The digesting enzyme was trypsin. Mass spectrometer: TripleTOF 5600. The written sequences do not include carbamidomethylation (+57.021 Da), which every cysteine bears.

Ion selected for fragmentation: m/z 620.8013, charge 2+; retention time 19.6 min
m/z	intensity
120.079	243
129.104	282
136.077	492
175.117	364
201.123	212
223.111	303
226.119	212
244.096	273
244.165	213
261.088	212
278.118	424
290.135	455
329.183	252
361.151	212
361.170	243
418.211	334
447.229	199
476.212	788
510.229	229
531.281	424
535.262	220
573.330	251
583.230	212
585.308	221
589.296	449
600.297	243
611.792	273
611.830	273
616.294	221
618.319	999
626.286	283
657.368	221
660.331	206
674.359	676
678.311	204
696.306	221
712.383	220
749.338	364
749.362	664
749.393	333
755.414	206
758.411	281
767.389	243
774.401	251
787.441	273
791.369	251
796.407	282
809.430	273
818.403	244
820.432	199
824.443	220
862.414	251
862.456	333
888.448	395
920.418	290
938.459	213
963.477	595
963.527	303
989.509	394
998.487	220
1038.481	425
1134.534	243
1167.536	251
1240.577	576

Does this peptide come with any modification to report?
Nope.

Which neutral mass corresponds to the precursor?
Taking the proton mass 1.00728 off the m/z and then multiplying by 2 gives 1239.588 Da.

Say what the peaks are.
{"y(1)+": 175.117, "y(3)+": 418.211, "y(4)+": 531.281, "y(5)+": 618.319, "y(6)+": 749.362, "y(7)+": 862.456, "y(8)+": 963.477, "b(2)+": 278.118, "b(2)-NH3+": 261.088, "b(3)-H2O+": 361.151, "parent-H2O++": 611.792, "int. NTL": 329.183, "imm Y": 136.077}

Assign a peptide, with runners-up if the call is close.
YNTLMSLQDR
Confidence: 0.99
Lower-ranked matches: none in contention

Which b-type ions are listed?
b2.

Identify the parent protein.
NADP-dependent malic enzyme (TcWFU_002959, A0ABR4QD43, Taenia crassiceps), residues 77 to 86 (shared; other genes: 1).

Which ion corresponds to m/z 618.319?
The peak at m/z 618.319 is assigned to y(5)+, which represents the last 5 residues (SLQDR), charge 1+.